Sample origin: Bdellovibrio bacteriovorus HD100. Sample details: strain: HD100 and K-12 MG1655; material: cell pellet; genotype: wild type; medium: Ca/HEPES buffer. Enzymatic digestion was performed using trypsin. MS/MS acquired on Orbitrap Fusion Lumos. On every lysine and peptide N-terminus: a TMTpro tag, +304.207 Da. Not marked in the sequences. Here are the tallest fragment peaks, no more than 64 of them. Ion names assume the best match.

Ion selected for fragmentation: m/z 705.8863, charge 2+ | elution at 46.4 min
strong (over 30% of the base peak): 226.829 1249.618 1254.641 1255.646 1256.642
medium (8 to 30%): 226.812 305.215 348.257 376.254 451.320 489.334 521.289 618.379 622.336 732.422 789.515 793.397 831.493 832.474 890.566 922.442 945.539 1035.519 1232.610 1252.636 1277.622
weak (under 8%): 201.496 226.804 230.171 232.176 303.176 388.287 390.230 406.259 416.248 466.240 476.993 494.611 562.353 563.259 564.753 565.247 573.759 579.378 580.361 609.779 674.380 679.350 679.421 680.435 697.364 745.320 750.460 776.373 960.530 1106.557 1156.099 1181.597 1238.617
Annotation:
732.422 → b4
793.397 → y6
945.539 → b6
618.379 → b3
1035.519 → y8
376.254 → b1
489.334 → b2
305.215 → whole tag
922.442 → y7
348.257 → a1
831.493 → b5
697.364 → parent-17^2+
303.176 → y2
563.259 → y4-17
776.373 → y6-17
679.350 → y5
466.240 → y3
Top candidate: ALENVNYQR - 99%
Chemical formula: C55[13C]7H100N16[15N]2O19
Intensity explained: 23%
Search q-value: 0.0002
Measured neutral mass: 1409.758 Da
Further peaks fit a co-eluting peptide: TDTPIQK, charge 2, m/z 705.93; its peaks: y1 451.320, b2 521.289, y2 579.378, b3 622.336, y4 789.515, b5 832.474, y5 890.566, b6 960.530